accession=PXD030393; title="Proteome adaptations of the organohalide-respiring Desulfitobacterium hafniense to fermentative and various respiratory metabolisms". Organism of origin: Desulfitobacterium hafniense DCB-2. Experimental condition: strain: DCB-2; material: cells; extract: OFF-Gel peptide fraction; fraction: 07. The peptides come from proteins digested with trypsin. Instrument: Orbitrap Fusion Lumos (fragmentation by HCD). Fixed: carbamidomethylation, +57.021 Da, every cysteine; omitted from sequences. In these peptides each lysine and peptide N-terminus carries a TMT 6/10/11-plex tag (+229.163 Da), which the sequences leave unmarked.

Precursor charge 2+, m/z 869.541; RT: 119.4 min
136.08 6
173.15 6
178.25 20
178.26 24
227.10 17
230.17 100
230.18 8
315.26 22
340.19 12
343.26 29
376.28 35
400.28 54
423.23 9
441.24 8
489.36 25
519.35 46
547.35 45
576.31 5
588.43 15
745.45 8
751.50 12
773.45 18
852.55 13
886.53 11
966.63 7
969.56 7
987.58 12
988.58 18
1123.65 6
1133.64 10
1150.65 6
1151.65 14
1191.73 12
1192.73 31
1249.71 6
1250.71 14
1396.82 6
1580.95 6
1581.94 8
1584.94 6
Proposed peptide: LGFPQ[Deamidated]LTYVIK
Confidence in the match: fairly high
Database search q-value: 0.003 | Source protein: Electron transfer flavoprotein small subunit (Dhaf_2776, B8FX81) | Residues: 139-149 | Precursor neutral mass: 1737.067 Da | Residues the ladder does not order: P4-Q5
Interpreted peaks: 136.08: immonium Y; 227.10: PQ[Deamidated] internal; 230.17: whole tag; 315.26: a1; 340.19: PQ[Deamidated]L internal; 343.26: b1; 376.28: y1; 400.28: b2; 441.24: PQ[Deamidated]LT internal; 489.36: y2; 519.35: a3; 547.35: b3; 588.43: y3; 745.45: a5; 751.50: y4; 773.45: b5; 852.55: y5; 886.53: b6; 969.56: b7-18; 987.58: b7; 1150.65: b8; 1191.73: y8; 1249.71: b9